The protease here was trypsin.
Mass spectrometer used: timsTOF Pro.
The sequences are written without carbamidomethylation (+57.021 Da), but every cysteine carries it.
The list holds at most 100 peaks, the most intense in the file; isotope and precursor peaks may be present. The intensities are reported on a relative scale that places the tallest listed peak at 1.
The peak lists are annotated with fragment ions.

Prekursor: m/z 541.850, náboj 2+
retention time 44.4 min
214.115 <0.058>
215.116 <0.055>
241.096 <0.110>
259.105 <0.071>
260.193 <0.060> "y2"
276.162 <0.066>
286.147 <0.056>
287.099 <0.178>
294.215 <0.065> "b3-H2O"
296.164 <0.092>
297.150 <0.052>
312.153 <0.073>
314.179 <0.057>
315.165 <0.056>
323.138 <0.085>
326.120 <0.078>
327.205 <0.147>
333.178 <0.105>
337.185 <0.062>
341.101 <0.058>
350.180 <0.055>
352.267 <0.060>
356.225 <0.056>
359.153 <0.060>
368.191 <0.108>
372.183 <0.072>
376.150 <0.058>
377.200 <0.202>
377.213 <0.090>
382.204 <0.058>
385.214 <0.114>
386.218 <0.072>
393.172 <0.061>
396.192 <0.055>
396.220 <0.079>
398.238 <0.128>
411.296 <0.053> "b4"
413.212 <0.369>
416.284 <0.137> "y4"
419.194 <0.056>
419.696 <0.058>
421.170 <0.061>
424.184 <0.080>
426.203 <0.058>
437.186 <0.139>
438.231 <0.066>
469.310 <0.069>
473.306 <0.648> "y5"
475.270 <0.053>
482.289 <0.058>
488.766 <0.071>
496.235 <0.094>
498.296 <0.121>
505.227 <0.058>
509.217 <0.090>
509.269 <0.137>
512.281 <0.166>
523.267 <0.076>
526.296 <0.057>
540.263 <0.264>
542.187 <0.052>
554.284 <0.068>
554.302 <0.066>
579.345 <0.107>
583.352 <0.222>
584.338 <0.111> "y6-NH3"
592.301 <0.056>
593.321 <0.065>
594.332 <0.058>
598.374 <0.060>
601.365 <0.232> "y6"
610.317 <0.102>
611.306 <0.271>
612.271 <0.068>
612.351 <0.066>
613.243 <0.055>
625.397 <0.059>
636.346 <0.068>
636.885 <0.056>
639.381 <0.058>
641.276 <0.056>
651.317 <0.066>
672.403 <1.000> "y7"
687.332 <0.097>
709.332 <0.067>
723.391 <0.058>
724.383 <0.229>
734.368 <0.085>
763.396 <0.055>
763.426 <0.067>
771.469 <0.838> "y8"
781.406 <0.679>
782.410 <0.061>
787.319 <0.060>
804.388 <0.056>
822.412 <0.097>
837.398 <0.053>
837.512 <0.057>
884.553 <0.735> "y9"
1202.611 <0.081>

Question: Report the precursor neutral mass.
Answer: A neutral mass of 1081.685 Da follows from (m/z − 1.00728) × 2.

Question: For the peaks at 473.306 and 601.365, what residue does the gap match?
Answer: A gap of 128.059 fits glutamine (Q), residue mass 128.059.

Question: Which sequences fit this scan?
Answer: {"VVLVAQGGVIK": "99%"}